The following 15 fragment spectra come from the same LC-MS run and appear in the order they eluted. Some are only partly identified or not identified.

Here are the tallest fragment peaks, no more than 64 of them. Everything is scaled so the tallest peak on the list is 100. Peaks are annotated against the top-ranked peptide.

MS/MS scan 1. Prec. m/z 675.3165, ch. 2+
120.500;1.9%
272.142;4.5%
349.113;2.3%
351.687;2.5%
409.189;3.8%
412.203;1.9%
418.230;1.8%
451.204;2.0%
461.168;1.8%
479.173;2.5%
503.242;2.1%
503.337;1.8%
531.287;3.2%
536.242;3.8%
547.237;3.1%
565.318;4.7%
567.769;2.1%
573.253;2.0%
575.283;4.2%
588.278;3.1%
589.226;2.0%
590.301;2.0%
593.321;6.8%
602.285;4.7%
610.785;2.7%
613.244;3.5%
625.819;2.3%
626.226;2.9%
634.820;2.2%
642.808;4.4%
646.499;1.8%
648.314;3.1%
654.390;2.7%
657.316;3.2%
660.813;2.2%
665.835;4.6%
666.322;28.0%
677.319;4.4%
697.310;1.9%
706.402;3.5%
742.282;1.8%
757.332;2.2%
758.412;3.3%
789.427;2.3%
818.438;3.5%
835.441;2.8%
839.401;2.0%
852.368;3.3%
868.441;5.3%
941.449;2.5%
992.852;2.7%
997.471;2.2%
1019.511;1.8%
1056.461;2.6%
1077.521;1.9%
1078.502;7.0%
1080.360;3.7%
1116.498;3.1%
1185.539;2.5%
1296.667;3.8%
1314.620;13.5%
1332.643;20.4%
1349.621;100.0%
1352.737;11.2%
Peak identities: 666.322 p-H2O++, 1078.502 y_9, 593.321 b_5, 565.318 a_5, 409.189 b_3, 706.402 b_6, 1116.498 b_9, 588.278 y_10-H2O++, 626.226 y_5-H2O, 835.441 b_7, 941.449 y_8, 1185.539 b_10-H2O, 757.332 y_6, 418.230 b_7++
Proposed sequence: RDHALLEEQSK + an aluminium ion in place of three protons (+23.958 Da) (site open) (90%)

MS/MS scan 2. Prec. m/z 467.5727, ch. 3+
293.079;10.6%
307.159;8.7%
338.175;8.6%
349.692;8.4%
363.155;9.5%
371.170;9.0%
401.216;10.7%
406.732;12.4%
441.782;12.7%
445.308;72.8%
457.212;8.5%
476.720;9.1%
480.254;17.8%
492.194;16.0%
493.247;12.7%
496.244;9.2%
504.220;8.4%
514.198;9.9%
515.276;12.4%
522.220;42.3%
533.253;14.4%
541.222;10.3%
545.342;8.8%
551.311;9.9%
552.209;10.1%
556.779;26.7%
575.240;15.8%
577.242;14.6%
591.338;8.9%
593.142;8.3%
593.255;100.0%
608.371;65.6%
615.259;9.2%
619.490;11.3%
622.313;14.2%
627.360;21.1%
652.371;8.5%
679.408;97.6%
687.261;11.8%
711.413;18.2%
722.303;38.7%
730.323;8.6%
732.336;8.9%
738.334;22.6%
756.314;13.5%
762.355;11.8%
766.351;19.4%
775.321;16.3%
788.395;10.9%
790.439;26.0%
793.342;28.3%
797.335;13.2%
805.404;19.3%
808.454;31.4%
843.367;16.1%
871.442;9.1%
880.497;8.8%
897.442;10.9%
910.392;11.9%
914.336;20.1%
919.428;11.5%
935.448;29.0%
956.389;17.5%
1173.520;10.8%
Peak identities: 593.255 b_5, 679.408 y_6, 445.308 y_4, 608.371 y_5, 522.220 b_4, 722.303 b_6, 808.454 y_7, 793.342 b_7, 790.439 y_7-H2O, 956.389 b_8, 775.321 b_7-H2O, 575.240 b_5-H2O, 591.338 y_5-NH3, 504.220 b_4-H2O
Proposed sequence: M[+31.9898]KETAEAYLGKK (40%); else another sequence or form (60%)

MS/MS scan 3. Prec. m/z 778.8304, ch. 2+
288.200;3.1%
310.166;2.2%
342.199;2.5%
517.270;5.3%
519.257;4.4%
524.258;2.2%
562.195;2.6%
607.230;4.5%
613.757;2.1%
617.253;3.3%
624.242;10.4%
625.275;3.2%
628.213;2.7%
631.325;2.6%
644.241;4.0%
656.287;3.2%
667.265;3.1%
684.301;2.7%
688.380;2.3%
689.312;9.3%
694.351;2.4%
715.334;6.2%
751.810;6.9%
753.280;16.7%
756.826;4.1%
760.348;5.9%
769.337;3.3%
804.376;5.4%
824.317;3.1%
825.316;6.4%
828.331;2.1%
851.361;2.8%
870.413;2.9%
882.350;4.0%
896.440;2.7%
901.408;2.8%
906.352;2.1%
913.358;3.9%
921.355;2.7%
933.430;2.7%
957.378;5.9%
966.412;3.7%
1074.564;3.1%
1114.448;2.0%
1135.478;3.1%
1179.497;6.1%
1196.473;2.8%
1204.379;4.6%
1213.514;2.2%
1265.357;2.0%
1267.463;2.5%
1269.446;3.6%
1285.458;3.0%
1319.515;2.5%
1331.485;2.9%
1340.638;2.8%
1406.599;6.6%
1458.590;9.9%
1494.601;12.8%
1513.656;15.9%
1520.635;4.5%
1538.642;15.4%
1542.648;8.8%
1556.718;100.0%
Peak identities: 753.280 b_6, 624.242 b_5, 715.334 y_6-H2O, 804.376 y_7, 517.270 y_4, 1269.446 b_11, 824.317 b_7, 288.200 y_2, 342.199 b_3
Proposed sequence: LLDEEEATDNDLR plus an aluminium ion in place of three protons (+23.958 Da), site not determined (90%)

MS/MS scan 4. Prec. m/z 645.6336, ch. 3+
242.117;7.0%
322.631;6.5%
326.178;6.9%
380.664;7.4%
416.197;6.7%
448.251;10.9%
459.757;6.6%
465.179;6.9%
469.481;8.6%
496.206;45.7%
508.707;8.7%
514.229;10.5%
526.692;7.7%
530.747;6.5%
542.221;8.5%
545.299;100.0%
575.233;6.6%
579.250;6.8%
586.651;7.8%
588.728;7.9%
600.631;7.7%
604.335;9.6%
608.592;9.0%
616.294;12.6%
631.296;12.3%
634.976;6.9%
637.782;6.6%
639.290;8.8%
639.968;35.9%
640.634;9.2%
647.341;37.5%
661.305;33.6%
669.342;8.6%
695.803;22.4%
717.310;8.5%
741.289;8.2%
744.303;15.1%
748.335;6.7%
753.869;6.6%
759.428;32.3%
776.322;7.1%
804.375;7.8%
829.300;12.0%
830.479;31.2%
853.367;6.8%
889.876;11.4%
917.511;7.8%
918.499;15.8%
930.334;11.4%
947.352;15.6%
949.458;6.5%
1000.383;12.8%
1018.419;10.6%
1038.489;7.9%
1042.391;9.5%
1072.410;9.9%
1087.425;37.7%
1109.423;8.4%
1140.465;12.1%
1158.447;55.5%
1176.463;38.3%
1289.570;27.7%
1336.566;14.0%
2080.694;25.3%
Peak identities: 545.299 y_5, 1158.447 b_12-H2O, 1176.463 b_12, 1087.425 b_11-H2O, 639.968 p-NH3+++, 661.305 b_7-H3PO4, 759.428 y_7, 830.479 y_8, 1289.570 b_13, 695.803 b_14++, 947.352 b_9, 1000.383 b_10-H2O, 829.300 b_8-NH3, 930.334 b_9-NH3, 448.251 y_4, 1018.419 b_10, 514.229 b_6-H3PO4, 588.728 b_12++, 917.511 y_9, 465.179 b_9-H2O++, 748.335 b_8-H3PO4
Proposed sequence: SGGSRS[+79.9663]FSTASAITPSVSR (35%); else SGGS[+79.9663]RSFSTASAITPSVSR (30%); else S[+79.9663]GGSRSFSTASAITPSVSR (20%); else SGGSRSFS[+79.9663]TASAITPSVSR (10%)
The doubt is over which residue is modified.

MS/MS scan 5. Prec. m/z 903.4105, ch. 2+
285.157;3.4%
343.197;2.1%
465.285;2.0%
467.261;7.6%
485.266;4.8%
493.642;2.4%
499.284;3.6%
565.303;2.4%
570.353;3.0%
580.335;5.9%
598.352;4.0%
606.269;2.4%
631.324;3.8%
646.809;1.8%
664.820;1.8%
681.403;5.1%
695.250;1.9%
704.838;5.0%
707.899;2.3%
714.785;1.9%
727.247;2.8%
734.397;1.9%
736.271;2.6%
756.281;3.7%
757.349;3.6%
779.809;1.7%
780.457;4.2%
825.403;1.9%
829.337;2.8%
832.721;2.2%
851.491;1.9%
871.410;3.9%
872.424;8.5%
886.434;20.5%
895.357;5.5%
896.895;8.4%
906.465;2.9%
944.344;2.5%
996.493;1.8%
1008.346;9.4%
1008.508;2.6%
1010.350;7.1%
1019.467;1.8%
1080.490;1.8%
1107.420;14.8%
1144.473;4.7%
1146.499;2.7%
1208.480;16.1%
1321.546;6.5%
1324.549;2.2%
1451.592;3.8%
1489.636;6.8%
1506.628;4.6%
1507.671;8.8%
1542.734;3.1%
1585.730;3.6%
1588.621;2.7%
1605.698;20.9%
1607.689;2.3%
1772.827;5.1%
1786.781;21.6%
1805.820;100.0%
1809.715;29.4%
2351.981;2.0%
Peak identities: 1805.820 p, 1605.698 y_14, 1208.480 y_10, 1107.420 y_9, 1008.346 y_8, 467.261 b_5-H2O, 1321.546 y_11, 580.335 b_6-H2O, 485.266 b_5, 1144.473 y_10-CH4SO, 1506.628 y_13, 780.457 b_8-H2O, 598.352 b_6, 871.410 p-CH4SO++, 570.353 a_6, 343.197 internal QIT
Proposed sequence: TVVGQITVDM[+31.9898]M[+15.9949]YGGMR (20%); else TVVGQITVDMM[+31.9898]YGGM[+15.9949]R (10%); else TVVGQITVDM[+31.9898]MYGGM[+15.9949]R (10%); else another sequence or form (60%)
The doubt is over which residue is modified.

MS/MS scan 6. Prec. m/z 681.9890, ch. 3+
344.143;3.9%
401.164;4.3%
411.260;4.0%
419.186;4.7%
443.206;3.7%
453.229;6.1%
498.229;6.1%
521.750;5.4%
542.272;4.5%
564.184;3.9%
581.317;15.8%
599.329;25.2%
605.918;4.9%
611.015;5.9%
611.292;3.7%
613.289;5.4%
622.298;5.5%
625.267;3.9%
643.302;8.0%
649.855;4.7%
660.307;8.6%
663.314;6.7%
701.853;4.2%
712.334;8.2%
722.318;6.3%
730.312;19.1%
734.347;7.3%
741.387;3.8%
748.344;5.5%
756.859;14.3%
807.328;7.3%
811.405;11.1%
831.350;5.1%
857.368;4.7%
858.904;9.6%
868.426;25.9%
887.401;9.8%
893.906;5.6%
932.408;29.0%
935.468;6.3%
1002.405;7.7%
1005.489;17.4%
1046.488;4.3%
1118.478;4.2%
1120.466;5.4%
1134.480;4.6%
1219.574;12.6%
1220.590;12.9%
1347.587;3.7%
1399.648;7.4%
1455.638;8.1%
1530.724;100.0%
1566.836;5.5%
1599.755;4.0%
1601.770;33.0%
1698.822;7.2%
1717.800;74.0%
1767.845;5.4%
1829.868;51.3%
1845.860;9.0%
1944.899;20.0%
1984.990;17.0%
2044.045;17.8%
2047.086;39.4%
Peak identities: 1530.724 y_13, 1829.868 y_16, 1601.770 y_14, 868.426 y_7, 599.329 y_4, 1944.899 y_17, 1005.489 y_8, 581.317 y_4-H2O, 756.859 y_13-H2O++, 1219.574 y_10, 811.405 y_6, 858.904 y_15++, 344.143 internal DID, 611.292 b_6, 443.206 b_4
Proposed sequence: VDIDAPDVDVHGPDW[+15.9949]HLK (70%); else VDIDAPDVDVHGPDWH[+15.9949]LK (5%); else another sequence or form (25%)
The doubt is over which residue is modified.

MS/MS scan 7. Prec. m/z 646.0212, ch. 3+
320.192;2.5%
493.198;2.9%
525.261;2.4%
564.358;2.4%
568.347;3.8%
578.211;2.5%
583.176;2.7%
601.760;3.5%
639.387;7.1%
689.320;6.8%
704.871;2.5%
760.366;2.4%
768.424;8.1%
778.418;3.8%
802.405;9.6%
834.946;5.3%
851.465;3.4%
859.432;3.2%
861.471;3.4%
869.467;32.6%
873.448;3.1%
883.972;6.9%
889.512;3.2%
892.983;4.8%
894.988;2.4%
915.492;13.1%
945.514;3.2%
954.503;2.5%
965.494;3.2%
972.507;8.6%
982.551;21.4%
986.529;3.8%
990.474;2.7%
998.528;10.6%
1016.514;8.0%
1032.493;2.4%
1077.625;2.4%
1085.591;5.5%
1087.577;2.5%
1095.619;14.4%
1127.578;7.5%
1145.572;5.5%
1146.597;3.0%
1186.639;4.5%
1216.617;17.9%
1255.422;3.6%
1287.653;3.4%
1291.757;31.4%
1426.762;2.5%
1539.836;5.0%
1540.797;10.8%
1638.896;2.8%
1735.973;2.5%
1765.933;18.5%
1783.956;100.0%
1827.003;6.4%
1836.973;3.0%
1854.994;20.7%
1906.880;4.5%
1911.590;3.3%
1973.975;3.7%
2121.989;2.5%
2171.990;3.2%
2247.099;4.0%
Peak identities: none made
Proposed sequence: no confident match

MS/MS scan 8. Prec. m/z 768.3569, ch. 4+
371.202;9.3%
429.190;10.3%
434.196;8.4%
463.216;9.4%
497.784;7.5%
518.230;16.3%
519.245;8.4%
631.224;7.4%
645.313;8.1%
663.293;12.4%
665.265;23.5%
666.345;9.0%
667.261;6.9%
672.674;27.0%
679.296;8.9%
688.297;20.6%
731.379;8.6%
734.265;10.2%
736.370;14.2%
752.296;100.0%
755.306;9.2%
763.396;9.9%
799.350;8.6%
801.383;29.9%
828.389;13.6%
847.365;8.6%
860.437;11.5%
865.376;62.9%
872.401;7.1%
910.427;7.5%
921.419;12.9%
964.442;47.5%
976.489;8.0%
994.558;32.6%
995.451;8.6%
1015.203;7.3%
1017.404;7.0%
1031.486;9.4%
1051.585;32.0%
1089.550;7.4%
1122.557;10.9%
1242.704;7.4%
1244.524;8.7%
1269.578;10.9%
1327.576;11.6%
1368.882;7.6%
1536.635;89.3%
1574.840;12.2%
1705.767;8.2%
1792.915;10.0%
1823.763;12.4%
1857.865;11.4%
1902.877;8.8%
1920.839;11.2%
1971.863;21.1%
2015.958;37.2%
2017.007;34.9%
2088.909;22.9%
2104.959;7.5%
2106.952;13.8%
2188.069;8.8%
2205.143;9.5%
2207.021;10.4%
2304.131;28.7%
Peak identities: 752.296 y_6, 865.376 y_7, 964.442 y_8, 801.383 y_7-CH4SO, 665.265 y_5, 688.297 y_6-CH4SO, 518.230 y_4, 2106.952 b_19, 663.293 b_6, 1920.839 b_17, 463.216 b_4, 995.451 b_18-H2O++, 847.365 y_7-H2O
Proposed sequence: ALYDAELSQM[+15.9949]QTHISDTSVVLSM[+15.9949]DNNR (35%); else another sequence or form (65%)

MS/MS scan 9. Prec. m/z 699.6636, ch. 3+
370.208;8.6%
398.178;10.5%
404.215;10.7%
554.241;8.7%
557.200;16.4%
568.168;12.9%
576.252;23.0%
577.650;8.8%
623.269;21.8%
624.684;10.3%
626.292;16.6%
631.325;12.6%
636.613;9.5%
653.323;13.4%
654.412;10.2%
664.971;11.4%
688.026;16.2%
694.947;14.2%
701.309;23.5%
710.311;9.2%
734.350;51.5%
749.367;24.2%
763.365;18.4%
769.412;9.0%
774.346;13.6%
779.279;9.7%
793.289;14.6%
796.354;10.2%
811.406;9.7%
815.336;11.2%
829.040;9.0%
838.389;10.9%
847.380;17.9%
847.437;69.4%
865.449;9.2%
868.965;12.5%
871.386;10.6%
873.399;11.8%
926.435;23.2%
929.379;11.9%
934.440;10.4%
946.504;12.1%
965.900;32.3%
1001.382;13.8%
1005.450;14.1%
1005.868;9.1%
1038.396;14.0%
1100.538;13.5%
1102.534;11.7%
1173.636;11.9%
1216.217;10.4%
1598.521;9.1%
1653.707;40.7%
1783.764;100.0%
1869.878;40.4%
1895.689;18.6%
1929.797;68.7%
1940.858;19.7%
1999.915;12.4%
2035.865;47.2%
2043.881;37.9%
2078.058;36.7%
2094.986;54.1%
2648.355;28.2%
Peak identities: 847.437 y_7, 734.350 y_6, 926.435 y_16-NH3++, 1038.396 b_9, 946.504 y_8, 1173.636 y_10
Proposed sequence: VENQENVSNLVIEDTELK with an aluminium ion in place of three protons (+23.958 Da) (unlocalised) (40%); else another sequence or form (60%)

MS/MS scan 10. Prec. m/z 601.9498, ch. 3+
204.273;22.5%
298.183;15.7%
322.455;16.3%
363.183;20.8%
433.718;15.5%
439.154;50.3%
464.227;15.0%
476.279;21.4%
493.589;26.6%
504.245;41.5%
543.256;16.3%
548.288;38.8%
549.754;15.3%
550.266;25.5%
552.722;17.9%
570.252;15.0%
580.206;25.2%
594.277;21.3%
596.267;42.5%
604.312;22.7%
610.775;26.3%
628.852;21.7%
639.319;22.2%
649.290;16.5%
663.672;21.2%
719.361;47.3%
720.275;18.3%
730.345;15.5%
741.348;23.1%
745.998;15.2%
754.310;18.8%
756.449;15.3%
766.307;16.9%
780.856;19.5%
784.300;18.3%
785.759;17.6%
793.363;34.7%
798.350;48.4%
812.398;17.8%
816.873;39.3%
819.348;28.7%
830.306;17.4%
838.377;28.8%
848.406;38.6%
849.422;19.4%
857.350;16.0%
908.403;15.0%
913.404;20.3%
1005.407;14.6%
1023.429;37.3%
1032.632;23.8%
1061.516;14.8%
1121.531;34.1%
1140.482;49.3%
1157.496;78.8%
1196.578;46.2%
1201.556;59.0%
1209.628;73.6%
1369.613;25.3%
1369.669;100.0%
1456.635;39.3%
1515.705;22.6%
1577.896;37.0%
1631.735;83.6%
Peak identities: 719.361 y_8, 596.267 p-NH3+++, 504.245 b_5, 548.288 y_6, 848.406 y_9, 838.377 y_16++, 780.856 y_15++, 857.350 b_8
Proposed sequence: GADFLVTEVENGGSLGSK, carrying an aluminium ion in place of three protons (+23.958 Da) at an undetermined site (40%); else another sequence or form (60%)

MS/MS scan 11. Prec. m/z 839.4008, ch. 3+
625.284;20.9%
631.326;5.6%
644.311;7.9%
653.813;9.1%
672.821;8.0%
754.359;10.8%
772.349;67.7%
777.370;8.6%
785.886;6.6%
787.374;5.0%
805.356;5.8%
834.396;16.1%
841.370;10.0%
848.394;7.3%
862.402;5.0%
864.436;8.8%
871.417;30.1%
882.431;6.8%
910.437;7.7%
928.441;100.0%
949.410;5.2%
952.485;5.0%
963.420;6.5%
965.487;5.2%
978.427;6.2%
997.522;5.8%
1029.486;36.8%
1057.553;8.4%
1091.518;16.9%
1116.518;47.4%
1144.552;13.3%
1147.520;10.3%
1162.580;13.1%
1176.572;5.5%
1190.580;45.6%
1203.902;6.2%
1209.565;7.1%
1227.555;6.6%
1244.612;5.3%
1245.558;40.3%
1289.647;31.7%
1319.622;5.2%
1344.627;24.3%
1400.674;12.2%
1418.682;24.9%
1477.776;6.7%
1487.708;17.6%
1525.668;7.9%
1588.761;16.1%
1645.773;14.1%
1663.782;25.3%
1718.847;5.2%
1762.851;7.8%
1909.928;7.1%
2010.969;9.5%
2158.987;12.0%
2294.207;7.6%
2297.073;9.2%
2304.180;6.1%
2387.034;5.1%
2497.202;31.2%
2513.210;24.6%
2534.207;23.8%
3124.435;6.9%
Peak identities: 928.441 y_8, 772.349 y_6, 1116.518 y_10, 1245.558 y_11, 1029.486 y_9, 871.417 y_7, 1344.627 y_12, 625.284 y_5, 1487.708 b_14, 1588.761 b_15, 1645.773 b_16, 1400.674 b_13, 864.436 y_8-CH4SO, 672.821 y_12++, 910.437 b_9, 1227.555 y_11-H2O, 965.487 y_9-CH4SO
Proposed sequence: IKWGD[-18.0106]AGAEYVVESTGVFTTM[+15.9949]EK (15%); else IKWGDAGAE[-18.0106]YVVESTGVFTTM[+15.9949]EK (10%); else IKWGDAGAEYVVE[-18.0106]STGVFTTM[+15.9949]EK (5%); else another sequence or form (70%)
The doubt is over which residue is modified.

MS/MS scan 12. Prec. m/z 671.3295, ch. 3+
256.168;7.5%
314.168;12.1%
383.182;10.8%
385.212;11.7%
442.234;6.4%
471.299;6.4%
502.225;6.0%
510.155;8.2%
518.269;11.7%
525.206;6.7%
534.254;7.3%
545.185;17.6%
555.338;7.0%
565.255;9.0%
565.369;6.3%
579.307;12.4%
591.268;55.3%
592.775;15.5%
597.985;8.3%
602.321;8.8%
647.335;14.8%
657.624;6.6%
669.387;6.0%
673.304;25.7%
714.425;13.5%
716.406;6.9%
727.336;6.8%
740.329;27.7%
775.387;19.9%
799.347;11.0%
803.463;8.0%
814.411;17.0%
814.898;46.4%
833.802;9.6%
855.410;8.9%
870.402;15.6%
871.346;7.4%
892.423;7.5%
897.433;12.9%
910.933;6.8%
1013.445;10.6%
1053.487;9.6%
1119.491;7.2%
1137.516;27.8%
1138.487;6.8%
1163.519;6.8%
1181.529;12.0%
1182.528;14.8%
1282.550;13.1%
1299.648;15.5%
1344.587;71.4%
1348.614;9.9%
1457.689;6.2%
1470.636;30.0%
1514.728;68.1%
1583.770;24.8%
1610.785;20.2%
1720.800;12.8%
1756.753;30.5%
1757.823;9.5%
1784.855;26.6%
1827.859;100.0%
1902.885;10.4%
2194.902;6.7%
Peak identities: 1827.859 y_17, 1344.587 y_12, 1514.728 y_14, 591.268 y_11++, 1610.785 y_15-NH3, 775.387 y_7, 814.411 y_15++, 870.402 y_16-NH3++, 1182.528 y_11 13C, 314.168 internal IAE, 1181.529 y_11, 385.212 b_4, 1013.445 y_9, 565.255 y_5, 256.168 b_3, 1163.519 y_11-H2O, 1457.689 y_13
Proposed sequence: AIAELGIYPAVDPLDSTSR, carrying an aluminium ion in place of three protons (+23.958 Da) at an undetermined site (90%)

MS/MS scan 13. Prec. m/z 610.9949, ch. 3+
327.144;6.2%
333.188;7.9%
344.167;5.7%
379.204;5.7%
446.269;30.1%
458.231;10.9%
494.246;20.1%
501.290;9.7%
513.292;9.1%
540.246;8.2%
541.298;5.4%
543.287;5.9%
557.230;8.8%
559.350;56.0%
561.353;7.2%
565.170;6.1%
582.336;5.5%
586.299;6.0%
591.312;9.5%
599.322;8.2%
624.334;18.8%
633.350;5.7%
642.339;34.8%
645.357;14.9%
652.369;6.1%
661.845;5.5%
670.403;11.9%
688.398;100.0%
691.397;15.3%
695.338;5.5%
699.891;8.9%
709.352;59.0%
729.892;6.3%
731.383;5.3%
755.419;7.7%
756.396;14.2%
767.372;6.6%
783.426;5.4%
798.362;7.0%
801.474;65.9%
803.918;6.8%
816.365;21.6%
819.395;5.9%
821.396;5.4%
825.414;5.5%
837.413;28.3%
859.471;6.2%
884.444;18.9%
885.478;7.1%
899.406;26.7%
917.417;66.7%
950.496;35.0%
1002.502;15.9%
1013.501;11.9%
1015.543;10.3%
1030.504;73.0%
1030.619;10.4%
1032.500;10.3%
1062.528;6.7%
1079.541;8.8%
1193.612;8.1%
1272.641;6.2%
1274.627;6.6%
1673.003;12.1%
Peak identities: 688.398 y_6, 1030.504 b_10, 917.417 b_9, 801.474 y_7, 559.350 y_5, 446.269 y_4, 899.406 b_9-H2O, 816.365 b_8, 1002.502 a_10, 333.188 y_3, 798.362 b_8-H2O, 1272.641 b_12
Proposed sequence: KGLGTDEDTLIEILASR (90%)
Mass error: -5.8 ppm
Bonds covered: 7 of 16
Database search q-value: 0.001
Stretches of unproven order: K1-D8, A15-R17

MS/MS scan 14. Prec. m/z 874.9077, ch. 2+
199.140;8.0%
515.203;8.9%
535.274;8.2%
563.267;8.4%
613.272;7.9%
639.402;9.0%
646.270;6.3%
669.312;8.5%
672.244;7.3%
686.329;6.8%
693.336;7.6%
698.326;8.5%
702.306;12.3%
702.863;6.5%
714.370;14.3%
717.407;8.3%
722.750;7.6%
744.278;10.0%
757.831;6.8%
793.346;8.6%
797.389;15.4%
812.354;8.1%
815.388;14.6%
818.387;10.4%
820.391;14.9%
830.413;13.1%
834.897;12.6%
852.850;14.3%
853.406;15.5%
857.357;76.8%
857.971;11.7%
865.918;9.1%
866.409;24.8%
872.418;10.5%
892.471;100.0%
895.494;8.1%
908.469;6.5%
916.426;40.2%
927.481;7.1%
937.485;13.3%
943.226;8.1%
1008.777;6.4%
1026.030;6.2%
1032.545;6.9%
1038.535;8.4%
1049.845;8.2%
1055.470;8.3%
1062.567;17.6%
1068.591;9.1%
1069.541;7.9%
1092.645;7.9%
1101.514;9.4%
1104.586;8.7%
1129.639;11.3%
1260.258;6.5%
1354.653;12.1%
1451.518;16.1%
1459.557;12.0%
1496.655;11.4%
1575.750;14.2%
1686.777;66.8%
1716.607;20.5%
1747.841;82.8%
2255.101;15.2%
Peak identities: none made
Proposed sequence: no confident match

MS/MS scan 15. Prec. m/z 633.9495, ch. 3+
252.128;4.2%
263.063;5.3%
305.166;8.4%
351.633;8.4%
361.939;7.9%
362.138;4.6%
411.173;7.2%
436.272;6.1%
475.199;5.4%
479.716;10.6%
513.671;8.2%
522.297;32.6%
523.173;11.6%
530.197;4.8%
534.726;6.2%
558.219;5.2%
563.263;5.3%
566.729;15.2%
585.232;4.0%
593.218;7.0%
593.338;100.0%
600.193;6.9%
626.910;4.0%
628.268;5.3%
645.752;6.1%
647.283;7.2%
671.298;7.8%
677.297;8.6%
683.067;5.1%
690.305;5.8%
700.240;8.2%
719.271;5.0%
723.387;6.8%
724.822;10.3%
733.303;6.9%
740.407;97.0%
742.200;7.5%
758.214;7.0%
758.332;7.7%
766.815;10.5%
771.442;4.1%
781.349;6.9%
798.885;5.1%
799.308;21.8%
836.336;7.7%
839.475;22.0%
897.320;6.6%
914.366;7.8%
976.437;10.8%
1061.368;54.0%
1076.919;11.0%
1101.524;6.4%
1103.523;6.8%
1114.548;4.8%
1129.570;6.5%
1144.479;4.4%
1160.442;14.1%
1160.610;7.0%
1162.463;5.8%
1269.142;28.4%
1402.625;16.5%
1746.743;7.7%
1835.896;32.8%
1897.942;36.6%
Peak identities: 593.338 y_5, 740.407 y_6, 1061.368 b_9, 522.297 y_4, 839.475 y_7, 799.308 b_7, 1160.442 b_10, 700.240 b_6, 723.387 y_6-NH3, 897.320 b_8-NH3, 1101.524 y_9, 628.268 p-NH3+++, 585.232 b_5
Proposed sequence: FGVEQDVDM[+15.9949]VFASFIR plus an aluminium ion in place of three protons (+23.958 Da), site not determined (40%); else another sequence or form (60%)

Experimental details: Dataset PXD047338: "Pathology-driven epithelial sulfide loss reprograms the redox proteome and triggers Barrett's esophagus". The sample is from Homo sapiens. Sample conditions: material: esophageal biopsy. Digestion enzyme: trypsin. The instrument was timsTOF Pro 2.